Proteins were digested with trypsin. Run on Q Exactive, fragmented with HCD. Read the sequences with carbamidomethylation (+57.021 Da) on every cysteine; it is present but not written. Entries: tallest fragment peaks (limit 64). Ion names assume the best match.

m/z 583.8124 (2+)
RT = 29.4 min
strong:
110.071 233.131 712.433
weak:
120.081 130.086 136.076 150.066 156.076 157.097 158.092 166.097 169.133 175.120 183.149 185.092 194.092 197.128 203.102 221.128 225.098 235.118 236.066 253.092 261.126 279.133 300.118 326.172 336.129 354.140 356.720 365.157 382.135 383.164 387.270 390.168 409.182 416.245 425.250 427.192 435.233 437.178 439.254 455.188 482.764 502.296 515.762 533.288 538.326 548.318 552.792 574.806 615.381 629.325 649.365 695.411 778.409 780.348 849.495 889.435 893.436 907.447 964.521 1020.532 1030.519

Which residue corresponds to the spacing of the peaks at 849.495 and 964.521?
A gap of 115.026 fits aspartate (D), residue mass 115.027.

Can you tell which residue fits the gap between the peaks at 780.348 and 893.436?
The gap comes to 113.088. The residue that fits is leucine or isoleucine (L/I), residue mass 113.084.

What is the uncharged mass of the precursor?
The expression (m/z − 1.00728) × 2 evaluates to 1165.610 Da.

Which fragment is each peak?
175.120 is y1; 387.270 is y3; 502.296 is y4; 615.381 is y5; 712.433 is y6; 356.720 is y6(2+); 849.495 is y7; 425.250 is y7(2+); 964.521 is y8; 482.764 is y8(2+); 533.288 is y9(2+); 203.102 is b2; 455.188 is b4; 780.348 is b7; 893.436 is b8; 158.092 is y1-NH3; 695.411 is y6-NH3; 416.245 is y7-H2O(2+); 185.092 is b2-H2O; 300.118 is b3-H2O; 437.178 is b4-H2O; 427.192 is a4; 574.806 is precursor-H2O(2+); 225.098 is internal-DH-CO; 235.118 is internal-HP; 253.092 is internal-DH; 326.172 is internal-PID; 336.129 is internal-TDH-H2O; 354.140 is internal-TDH; 439.254 is internal-PIDL; 538.326 is internal-PIDLV; 110.071 is Imm-H

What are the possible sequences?
TTDHPIDLVR 99%

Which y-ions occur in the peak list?
y1, y3, y4, y5, y6, y7, y8 and y9.